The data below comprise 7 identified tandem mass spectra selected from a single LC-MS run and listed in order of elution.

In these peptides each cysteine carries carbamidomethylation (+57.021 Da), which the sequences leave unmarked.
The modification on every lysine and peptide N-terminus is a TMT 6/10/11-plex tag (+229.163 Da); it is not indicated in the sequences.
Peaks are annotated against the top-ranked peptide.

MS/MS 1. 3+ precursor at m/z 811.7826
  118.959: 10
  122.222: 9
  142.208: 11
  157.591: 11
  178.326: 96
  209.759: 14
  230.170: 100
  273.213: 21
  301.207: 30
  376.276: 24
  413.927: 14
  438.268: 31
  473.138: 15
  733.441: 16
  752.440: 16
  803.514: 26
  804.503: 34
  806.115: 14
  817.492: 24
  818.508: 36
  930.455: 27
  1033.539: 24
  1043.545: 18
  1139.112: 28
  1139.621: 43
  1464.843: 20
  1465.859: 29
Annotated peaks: 376.276 = y(1) +K; 1033.539 = y(7); 752.440 = y(9)^2 +IK; 301.207 = b(1) +A; 438.268 = b(2) +H; 930.455 = b(6); 1043.545 = b(7) +I; 273.213 = a(1); 806.115 = precursor-NH3^3; 230.170 = cleaved tag
Ranked matches:
* AHYEAEIKNSQEAQK: very likely, 90%
Bond coverage: 6 of 14 | Source protein: Glomulin (GLMN, Q92990) | Residues: 518-532

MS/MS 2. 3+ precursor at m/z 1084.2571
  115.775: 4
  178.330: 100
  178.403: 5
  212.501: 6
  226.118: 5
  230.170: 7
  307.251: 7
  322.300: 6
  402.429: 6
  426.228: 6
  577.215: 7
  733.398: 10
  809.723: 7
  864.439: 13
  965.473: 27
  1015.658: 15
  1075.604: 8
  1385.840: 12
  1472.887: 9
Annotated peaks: 1015.658 = y(5); 1385.840 = y(9); 1472.887 = y(10) +S; 733.398 = b(5); 864.439 = b(6) +M; 965.473 = b(7) +T; 230.170 = cleaved tag
Ranked matches:
* SSSLEMTPYNTPQLSPATTPANKK: very likely, 90%
Bond coverage: 6 of 23 | Source protein: GTPase-activating protein and VPS9 domain-containing protein 1 (GAPVD1, Q14C86) | Residues: 452-475

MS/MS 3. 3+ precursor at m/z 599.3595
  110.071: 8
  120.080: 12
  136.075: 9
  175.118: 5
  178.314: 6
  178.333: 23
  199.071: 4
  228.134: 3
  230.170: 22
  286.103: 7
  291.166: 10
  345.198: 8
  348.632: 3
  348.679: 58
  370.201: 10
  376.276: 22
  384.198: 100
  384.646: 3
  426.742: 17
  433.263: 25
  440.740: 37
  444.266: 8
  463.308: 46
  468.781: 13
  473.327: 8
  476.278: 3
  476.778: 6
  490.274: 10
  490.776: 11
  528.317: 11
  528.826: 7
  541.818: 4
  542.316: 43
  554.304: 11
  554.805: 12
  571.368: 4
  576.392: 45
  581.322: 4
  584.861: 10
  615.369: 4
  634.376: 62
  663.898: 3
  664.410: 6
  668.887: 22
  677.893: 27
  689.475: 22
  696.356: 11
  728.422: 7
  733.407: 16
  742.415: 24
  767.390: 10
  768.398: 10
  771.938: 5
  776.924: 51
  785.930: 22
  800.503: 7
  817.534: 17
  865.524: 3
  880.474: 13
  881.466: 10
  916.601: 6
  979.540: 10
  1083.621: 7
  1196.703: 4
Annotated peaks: 376.276 = y(1) +K; 463.308 = y(2) +S; 576.392 = y(3) +I; 689.475 = y(4) +I; 817.534 = y(5) +Q; 916.601 = y(6) +V; 345.198 = b(1) +D; 444.266 = b(2) +V; 581.322 = b(3) +H; 291.166 = b(3)^2; 696.356 = b(4) +D; 348.679 = b(4)^2; 767.390 = b(5) +A; 384.198 = b(5)^2; 880.474 = b(6) +L; 440.740 = b(6)^2; 979.540 = b(7) +V; 490.274 = b(7)^2; 554.304 = b(8)^2 +Q; 800.503 = y(5)-NH3; 228.134 = int(VQ); 110.071 = H immonium; 230.170 = cleaved tag; 490.776 = b(7)^2 13C; 554.805 = b(8)^2 13C
Ranked matches:
* DVHDALVQIISK: near certain, 99%
Bond coverage: 11 of 11 | Source protein: Methionine synthase reductase (MTRR, Q9UBK8) | Residues: 659-670

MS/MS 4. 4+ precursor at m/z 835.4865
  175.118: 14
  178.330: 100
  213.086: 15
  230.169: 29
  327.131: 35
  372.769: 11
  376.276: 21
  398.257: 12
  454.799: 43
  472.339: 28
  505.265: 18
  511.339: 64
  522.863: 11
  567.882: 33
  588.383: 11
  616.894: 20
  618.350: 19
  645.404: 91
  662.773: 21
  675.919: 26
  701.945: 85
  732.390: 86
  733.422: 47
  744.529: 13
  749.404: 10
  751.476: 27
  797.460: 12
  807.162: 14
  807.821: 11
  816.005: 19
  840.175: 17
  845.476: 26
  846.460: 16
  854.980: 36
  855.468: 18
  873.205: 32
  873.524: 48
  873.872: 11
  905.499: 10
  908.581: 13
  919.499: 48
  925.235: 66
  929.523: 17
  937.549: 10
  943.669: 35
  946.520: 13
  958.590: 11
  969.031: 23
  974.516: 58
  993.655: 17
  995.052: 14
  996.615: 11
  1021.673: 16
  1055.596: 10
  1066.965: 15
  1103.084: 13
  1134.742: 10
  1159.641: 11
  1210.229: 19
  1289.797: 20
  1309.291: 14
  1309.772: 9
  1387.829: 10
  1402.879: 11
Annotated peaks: 376.276 = y(1) +K; 943.669 = y(4) +PLK; 472.339 = y(4)^2; 522.863 = y(5)^2 +T; 588.383 = y(6)^2 +M; 616.894 = y(7)^2 +G; 1289.797 = y(8) +G; 645.404 = y(8)^2; 1402.879 = y(9) +L; 701.945 = y(9)^2; 751.476 = y(10)^2 +V; 816.005 = y(11)^2 +E; 873.524 = y(12)^2 +D; 937.549 = y(13)^2 +Q; 995.052 = y(14)^2 +D; 1103.084 = y(16)^2 +TD; 1159.641 = y(17)^2 +L; 398.257 = b(5)^2; 908.581 = b(6) +L; 454.799 = b(6)^2; 1021.673 = b(7) +L; 511.339 = b(7)^2; 1134.742 = b(8) +L; 567.882 = b(8)^2; 675.919 = b(10)^2 +TD; 733.422 = b(11)^2 +D; 797.460 = b(12)^2 +Q; 854.980 = b(13)^2 +D; 919.499 = b(14)^2 +E; 969.031 = b(15)^2 +V; 846.460 = b(13)-NH3^2; 230.169 = cleaved tag
Ranked matches:
* RPNVVLLLTDDQDEVLGGMTPLKK: near certain, 99%
Bond coverage: 16 of 23 | Source protein: N-acetylglucosamine-6-sulfatase (GNS, P15586) | Residues: 46-69

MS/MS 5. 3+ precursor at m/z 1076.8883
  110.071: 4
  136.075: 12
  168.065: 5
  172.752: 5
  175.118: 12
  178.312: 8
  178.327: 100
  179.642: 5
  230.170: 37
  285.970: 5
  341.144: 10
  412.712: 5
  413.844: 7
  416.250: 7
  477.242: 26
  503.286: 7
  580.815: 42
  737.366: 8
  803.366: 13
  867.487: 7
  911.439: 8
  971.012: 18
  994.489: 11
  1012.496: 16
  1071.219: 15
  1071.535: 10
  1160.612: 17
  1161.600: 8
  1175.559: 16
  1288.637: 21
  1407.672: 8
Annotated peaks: 175.118 = y(1) +R; 477.242 = y(4) +QSS; 803.366 = y(7) +PND; 1160.612 = y(8) +K; 580.815 = y(8)^2; 971.012 = y(15)^2; 416.250 = b(1) +W; 503.286 = b(2) +S; 911.439 = b(6); 1012.496 = b(7) +T; 1175.559 = b(8) +Y; 1288.637 = b(9) +L; 994.489 = b(7)-H2O; 1071.219 = precursor-NH3^3; 341.144 = int(PEN); 136.075 = Y immonium; 230.170 = cleaved tag
Ranked matches:
* WSSFSSTYLPENILVDKPNDQSSR: very likely, 90%
Bond coverage: 10 of 23 | Source protein: Muskelin (MKLN1, Q9UL63) | Residues: 23-46

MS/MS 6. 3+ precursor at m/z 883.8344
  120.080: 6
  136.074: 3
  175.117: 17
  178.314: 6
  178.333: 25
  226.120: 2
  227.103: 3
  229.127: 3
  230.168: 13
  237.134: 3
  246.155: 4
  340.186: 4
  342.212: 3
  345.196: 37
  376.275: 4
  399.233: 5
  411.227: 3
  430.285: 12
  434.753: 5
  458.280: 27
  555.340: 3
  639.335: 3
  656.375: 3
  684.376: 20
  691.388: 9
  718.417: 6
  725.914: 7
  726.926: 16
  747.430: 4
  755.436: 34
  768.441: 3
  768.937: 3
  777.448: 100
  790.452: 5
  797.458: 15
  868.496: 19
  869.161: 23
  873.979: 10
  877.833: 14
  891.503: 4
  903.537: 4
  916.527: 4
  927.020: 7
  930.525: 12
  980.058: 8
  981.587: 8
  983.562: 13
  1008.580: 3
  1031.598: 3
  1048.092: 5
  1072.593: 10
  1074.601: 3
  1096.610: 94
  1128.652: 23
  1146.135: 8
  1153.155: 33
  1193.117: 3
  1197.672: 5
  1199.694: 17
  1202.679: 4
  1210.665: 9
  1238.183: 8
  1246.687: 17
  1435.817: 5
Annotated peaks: 175.117 = y(1) +R; 246.155 = y(2) +A; 691.388 = y(6); 790.452 = y(7) +V; 903.537 = y(8) +L; 1031.598 = y(9) +Q; 1128.652 = y(10) +P; 1199.694 = y(11) +A; 726.926 = y(13)^2 +PR; 777.448 = y(14)^2 +T; 891.503 = y(16)^2 +LD; 927.020 = y(17)^2 +A; 983.562 = y(18)^2 +L; 1048.092 = y(19)^2 +E; 1153.155 = y(21)^2 +LP; 345.196 = b(1) +D; 458.280 = b(2) +L; 555.340 = b(3) +P; 684.376 = b(4) +E; 797.458 = b(5) +L; 868.496 = b(6) +A; 981.587 = b(7) +L; 1096.610 = b(8) +D; 1197.672 = b(9) +T; 725.914 = b(11)^2 +PR; 873.979 = b(14)^2 +APQ; 930.525 = b(15)^2 +L; 980.058 = b(16)^2 +V; 1008.580 = b(17)^2 +G; 1072.593 = b(18)^2 +Q; 1146.135 = b(19)^2 +F; 1202.679 = b(20)^2 +I; 1238.183 = b(21)^2 +A; 229.127 = y(2)-NH3; 342.212 = y(3)-NH3; 1435.817 = y(13)-NH3; 718.417 = y(13)-NH3^2; 768.441 = y(14)-H2O^2; 768.937 = y(14)-NH3^2; 430.285 = a(2); 877.833 = precursor-H2O^3; 226.120 = int(PQ); 227.103 = int(PE); 340.186 = int(LPE); 639.335 = int(PELALD); 120.080 = F immonium; 230.168 = cleaved tag
Ranked matches:
* DLPELALDTPRAPQLVGQFIAR: near certain, 99%
Bond coverage: 20 of 21 | Source protein: Programmed cell death protein 4 (PDCD4, Q53EL6) | Residues: 246-267

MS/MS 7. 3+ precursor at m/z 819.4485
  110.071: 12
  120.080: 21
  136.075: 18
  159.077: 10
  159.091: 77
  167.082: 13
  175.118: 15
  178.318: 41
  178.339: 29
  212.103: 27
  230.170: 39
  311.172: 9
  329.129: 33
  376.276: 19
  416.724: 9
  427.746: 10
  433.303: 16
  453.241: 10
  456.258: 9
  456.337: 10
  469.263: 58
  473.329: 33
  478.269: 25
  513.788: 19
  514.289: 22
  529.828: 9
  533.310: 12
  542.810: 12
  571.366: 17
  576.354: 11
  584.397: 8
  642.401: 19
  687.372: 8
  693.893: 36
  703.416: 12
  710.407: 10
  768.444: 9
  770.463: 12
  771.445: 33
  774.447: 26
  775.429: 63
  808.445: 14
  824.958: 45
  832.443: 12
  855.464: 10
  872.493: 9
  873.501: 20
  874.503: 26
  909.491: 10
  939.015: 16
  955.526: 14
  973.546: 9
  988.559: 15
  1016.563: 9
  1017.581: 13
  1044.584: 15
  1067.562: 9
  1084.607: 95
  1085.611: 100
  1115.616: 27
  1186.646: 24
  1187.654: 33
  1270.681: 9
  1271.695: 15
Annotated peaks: 175.118 = y(1) +R; 533.310 = y(5); 703.416 = y(7) +AV; 774.447 = y(8) +A; 873.501 = y(9) +V; 1084.607 = y(11) +PN; 542.810 = y(11)^2; 1270.681 = y(12) +W; 456.337 = b(2) +LI; 571.366 = b(3) +D; 642.401 = b(4) +A; 771.445 = b(5) +E; 872.493 = b(6) +T; 973.546 = b(7) +T; 1044.584 = b(8) +A; 1115.616 = b(9) +A; 1186.646 = b(10) +A; 955.526 = b(7)-H2O; 311.172 = int(PNV); 159.091 = W immonium; 230.170 = cleaved tag; 1085.611 = y(11) 13C; 1187.654 = b(10) 13C
Ranked matches:
* LIDAETTAAAWPNVAAVSITGR: near certain, 99%
Bond coverage: 15 of 21 | Source protein: Triokinase/FMN cyclase (TKFC, Q3LXA3) | Residues: 326-347

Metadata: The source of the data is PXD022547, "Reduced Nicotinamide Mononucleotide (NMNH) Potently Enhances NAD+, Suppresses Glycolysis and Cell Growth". Derived from Homo sapiens. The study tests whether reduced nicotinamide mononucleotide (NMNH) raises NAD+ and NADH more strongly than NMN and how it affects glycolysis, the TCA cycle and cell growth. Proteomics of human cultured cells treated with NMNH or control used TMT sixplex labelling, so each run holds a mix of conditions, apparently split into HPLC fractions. Experimental condition: material: cultured cells. Digestion: trypsin. Which instrument and fragmentation? Orbitrap Fusion Lumos and HCD.